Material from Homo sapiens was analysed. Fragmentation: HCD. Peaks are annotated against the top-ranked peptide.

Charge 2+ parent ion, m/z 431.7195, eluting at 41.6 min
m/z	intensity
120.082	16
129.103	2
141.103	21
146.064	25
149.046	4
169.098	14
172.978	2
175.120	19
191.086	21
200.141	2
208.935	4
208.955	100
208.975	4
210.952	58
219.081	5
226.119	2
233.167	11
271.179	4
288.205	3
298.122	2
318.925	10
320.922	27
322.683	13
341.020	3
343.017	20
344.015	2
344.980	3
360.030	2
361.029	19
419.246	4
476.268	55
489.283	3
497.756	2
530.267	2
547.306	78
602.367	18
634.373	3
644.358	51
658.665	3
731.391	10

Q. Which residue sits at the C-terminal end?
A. R, that is, arginine.

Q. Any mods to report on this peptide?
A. No modification to report.

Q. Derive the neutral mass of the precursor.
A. The neutral mass is 861.424 Da, from (m/z − 1.00728) × 2.

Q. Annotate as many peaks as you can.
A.
- y1 +R, 175.120
- y2 +L, 288.205
- y3 +M, 419.246
- y4 +G, 476.268
- y5 +A, 547.306
- y6 +P, 644.358
- y6++, 322.683
- y7 +S, 731.391
- b2 +MS, 219.081
- y2-NH3, 271.179
- b3-H2O, 298.122
- a2, 191.086
- int PA-CO, 141.103
- int PA, 169.098
- int PAG, 226.119

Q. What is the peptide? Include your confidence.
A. {"MSPAGMLR": "very high"}